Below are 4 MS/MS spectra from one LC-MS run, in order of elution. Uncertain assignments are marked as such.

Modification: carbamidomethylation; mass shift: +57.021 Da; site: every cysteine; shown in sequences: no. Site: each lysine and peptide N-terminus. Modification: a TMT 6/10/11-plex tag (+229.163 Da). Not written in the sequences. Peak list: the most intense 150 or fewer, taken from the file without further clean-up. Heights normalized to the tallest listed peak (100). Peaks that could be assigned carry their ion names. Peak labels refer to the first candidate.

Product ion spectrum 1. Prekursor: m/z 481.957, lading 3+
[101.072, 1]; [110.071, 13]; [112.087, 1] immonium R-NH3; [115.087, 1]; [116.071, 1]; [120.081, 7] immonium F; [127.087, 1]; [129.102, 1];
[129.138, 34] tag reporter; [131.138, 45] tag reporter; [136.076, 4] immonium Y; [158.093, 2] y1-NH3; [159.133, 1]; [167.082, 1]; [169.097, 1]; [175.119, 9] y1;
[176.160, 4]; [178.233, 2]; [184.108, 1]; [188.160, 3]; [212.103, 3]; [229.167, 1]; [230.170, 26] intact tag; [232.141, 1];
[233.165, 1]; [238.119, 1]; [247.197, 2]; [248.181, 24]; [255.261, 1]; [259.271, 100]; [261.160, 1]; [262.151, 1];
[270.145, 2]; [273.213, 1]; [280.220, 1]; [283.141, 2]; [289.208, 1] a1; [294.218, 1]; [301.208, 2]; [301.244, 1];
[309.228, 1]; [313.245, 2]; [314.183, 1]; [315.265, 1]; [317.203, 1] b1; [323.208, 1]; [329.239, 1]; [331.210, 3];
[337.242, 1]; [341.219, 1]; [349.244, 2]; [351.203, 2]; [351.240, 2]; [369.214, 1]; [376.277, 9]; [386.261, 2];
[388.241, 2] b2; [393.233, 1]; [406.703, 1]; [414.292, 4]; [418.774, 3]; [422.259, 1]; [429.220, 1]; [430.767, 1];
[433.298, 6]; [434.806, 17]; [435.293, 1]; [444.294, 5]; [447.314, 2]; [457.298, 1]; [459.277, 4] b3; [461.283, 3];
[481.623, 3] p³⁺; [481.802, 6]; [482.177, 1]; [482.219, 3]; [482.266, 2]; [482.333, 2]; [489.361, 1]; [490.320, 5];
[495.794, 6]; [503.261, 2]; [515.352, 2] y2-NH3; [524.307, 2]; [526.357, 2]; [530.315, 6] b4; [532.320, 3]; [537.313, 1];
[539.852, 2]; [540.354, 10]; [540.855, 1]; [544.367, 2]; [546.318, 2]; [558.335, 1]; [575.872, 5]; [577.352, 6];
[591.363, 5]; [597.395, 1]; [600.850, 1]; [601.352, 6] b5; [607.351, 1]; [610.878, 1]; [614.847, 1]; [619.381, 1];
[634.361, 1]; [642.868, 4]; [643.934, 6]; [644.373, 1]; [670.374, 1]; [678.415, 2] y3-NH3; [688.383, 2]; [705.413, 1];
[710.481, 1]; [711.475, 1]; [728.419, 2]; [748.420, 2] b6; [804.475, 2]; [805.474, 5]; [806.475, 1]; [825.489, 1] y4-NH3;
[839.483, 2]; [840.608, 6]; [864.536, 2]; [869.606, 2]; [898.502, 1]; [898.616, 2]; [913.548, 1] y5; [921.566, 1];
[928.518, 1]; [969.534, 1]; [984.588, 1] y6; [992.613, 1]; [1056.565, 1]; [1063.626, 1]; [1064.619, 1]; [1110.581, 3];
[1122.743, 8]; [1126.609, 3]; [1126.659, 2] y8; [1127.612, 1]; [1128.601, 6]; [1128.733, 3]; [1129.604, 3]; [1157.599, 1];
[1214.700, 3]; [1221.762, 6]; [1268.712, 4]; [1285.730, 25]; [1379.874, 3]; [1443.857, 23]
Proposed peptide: SAAAAFYKR with an M+1 precursor (0.90)
Chemical formula: C61[13C]8H109N15[15N]2O16 | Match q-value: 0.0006 | Protein's organism: Bacillus subtilis | Neutral mass: 1442.849 Da (M+1 peak)

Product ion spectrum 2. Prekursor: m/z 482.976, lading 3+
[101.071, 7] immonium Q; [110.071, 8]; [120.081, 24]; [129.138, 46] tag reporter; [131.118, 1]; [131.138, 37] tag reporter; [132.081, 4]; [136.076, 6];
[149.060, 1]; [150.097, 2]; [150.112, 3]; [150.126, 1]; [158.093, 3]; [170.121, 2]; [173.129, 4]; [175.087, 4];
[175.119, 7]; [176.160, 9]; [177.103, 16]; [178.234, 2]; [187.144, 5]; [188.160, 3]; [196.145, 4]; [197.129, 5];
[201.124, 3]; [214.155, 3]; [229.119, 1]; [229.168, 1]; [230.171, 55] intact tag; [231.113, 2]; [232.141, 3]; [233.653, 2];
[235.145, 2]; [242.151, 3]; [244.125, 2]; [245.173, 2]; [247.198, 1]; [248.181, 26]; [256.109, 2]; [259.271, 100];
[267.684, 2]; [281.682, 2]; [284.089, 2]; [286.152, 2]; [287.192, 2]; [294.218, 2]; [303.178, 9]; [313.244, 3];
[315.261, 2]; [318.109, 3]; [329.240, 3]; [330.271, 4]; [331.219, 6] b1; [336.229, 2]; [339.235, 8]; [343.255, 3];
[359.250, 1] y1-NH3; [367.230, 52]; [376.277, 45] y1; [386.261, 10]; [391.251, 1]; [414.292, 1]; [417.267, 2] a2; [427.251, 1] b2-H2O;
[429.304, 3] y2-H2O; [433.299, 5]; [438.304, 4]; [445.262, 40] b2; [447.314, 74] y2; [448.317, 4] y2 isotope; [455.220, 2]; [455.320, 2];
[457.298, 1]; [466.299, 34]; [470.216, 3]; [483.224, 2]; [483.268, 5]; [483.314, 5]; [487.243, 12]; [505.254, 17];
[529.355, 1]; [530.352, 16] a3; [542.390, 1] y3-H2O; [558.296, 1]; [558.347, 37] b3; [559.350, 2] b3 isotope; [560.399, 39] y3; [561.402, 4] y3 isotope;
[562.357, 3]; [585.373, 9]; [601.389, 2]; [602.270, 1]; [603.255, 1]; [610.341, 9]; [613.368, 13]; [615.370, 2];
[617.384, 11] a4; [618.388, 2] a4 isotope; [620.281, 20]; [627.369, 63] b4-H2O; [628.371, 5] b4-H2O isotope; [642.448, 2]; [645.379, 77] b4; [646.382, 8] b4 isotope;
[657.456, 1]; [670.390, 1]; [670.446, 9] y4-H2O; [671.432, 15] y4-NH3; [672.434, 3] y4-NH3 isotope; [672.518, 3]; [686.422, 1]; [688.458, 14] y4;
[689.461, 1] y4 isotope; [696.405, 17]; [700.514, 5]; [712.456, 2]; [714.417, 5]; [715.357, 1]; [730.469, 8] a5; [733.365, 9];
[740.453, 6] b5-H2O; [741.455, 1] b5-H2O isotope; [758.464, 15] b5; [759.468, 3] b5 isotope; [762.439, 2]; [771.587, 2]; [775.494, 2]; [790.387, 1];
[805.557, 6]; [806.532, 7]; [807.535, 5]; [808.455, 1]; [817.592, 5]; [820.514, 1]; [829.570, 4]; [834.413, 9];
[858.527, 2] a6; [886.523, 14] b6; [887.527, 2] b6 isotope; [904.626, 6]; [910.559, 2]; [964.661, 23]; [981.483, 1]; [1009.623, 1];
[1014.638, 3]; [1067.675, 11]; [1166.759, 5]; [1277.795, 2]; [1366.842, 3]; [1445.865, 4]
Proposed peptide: TNLSIQLAK with an M+1 precursor (0.99)
Chemical formula: C59[13C]8H118N14[15N]2O18 | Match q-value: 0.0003 | Protein's organism: Bacillus subtilis | Neutral mass: 1445.906 Da (M+1 peak)

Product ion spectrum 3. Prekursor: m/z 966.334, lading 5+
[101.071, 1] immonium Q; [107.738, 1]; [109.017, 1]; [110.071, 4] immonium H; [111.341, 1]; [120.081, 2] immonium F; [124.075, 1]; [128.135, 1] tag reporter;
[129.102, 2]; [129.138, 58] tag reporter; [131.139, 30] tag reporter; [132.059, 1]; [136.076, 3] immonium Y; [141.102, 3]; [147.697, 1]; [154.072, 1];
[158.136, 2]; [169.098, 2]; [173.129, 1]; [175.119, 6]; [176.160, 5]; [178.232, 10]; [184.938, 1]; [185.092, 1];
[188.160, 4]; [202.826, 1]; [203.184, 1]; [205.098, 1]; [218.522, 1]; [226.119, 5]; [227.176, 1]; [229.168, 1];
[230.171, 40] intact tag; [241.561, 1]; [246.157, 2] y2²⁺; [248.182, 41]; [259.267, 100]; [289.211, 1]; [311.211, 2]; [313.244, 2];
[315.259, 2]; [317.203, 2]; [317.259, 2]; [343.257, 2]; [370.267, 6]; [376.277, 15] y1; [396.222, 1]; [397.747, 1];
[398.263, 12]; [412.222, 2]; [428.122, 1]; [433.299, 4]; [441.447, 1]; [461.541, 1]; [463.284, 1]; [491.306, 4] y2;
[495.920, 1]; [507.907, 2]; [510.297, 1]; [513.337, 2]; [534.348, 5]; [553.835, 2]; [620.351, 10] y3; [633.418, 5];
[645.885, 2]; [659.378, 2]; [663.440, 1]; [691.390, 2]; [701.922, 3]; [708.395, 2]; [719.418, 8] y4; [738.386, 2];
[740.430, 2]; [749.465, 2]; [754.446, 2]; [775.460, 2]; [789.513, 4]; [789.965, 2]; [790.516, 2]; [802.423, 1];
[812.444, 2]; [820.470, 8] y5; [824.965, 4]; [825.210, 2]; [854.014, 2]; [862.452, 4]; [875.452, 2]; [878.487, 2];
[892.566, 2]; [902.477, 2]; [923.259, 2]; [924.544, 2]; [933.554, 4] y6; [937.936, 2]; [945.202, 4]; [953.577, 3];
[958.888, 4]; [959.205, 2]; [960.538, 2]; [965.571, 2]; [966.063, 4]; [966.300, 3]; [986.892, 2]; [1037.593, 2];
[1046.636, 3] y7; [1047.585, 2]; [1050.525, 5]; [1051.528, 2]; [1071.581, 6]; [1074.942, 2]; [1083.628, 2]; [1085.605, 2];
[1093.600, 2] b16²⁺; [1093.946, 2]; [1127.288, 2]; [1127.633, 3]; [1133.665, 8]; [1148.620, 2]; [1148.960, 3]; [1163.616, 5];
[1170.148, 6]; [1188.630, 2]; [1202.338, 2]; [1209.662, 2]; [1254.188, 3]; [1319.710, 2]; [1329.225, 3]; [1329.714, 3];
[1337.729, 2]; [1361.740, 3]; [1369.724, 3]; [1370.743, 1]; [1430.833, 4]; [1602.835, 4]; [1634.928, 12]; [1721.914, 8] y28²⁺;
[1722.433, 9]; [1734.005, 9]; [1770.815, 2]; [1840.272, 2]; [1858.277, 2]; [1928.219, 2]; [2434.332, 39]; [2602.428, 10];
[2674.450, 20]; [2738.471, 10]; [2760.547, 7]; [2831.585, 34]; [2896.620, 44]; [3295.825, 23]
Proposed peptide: VKLTQAFHGSAITDEEN[Deamidated]KTITYTGM[Oxidation]PAGILLTVEDK with an M+2 precursor (0.75); or VKLTQAFHGSAITDEENKTITYTGM[Oxidation]PAGILLTVEDK with an M+3 precursor (0.10)
Protein's organism: Bacillus subtilis | Neutral mass: 4826.634 Da (M+2 peak)

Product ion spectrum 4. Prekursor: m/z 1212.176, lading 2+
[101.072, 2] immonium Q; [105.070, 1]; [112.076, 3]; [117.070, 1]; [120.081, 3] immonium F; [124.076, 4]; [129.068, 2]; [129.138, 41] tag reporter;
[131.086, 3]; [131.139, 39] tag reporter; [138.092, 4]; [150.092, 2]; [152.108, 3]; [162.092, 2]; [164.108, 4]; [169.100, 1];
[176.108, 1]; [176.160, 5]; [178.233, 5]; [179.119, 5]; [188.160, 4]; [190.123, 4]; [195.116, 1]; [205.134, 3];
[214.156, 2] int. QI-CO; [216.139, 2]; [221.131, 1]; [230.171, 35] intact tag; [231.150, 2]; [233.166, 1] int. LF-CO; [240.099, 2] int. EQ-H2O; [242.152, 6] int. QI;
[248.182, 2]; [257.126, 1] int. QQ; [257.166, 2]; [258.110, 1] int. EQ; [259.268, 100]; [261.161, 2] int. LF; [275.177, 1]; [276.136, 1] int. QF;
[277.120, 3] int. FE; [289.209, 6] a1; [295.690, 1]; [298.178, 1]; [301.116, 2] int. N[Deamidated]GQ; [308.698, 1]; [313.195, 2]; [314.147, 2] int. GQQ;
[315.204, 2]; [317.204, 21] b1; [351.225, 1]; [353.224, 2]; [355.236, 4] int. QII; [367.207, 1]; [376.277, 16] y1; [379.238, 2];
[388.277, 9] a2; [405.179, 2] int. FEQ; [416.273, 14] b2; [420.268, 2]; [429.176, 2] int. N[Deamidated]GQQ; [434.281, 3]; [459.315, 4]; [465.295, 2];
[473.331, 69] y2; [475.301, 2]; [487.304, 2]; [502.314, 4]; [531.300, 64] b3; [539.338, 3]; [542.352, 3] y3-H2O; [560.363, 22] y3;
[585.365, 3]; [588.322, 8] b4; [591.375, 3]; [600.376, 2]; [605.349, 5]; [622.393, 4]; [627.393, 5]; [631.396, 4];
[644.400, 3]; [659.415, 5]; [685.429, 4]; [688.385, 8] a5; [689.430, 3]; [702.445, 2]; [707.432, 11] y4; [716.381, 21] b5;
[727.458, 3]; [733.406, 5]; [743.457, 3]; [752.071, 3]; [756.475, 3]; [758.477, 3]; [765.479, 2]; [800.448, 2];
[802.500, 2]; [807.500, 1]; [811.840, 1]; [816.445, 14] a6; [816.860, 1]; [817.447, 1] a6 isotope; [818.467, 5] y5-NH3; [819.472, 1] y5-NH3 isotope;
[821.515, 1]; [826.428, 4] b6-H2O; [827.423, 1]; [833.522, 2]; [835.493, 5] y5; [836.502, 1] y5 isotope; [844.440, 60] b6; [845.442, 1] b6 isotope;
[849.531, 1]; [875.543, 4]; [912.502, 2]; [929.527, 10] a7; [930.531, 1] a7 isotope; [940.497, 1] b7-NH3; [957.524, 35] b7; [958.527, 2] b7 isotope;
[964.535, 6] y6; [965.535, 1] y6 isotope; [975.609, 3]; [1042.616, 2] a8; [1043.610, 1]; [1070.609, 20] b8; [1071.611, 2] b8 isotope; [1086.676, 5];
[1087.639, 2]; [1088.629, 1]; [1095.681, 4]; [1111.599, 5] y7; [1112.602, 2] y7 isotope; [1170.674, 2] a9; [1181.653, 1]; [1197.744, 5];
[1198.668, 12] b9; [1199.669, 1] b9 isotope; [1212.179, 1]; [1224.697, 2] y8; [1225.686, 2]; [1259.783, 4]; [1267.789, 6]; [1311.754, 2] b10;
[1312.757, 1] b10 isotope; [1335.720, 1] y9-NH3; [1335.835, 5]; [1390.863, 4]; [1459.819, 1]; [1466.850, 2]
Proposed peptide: SVN[Deamidated]GQQIIQLFEQFSPK with an M+1 precursor (0.90)
Chemical formula: C105[13C]8H178N24[15N]2O32 | Protein's organism: Bacillus subtilis | Neutral mass: 2422.337 Da (M+1 peak)

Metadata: Source organism: Bacillus subtilis PY79. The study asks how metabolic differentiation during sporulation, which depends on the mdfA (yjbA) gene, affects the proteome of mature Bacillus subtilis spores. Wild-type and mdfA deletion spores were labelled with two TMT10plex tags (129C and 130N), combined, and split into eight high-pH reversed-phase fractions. The sample: strain: PY79; material: mature spores; extract: high pH reversed-phase peptide fraction; fraction: 7. The enzyme used for digestion was trypsin. Source instrument: Orbitrap Fusion.